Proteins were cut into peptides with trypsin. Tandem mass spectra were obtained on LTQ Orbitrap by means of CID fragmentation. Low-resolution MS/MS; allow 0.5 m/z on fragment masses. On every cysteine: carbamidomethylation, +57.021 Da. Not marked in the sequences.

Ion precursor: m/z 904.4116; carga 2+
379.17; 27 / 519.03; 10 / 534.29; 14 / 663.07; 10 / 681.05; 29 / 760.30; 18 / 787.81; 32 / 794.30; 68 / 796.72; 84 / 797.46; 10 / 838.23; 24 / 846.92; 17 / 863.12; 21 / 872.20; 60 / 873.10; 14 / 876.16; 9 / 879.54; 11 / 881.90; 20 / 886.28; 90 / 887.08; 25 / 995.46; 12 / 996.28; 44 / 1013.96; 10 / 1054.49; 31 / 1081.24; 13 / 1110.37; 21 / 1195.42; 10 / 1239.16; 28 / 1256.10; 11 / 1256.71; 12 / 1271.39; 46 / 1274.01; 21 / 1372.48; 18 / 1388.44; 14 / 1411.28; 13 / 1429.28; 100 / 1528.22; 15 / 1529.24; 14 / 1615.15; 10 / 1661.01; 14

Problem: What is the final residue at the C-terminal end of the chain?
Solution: K, that is, lysine.

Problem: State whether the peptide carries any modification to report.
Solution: Yes. Present: oxidation on M11.

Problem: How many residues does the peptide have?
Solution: The peptide has 16 residues.

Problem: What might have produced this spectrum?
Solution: NTYGTGCFLLM(ox)NTGDK (firm)

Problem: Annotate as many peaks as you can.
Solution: {"1429.28": "y13", "796.72": "y14 2+", "794.30": "y7", "1271.39": "y11", "996.28": "b9-H2O", "787.81": "y14-H2O 2+", "1054.49": "y9", "681.05": "y6", "379.17": "b3", "1110.37": "b10-NH3", "1372.48": "y12", "534.29": "y5", "1388.44": "b12", "519.03": "b5-H2O", "663.07": "y6-H2O"}

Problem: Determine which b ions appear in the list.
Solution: b3 and b12.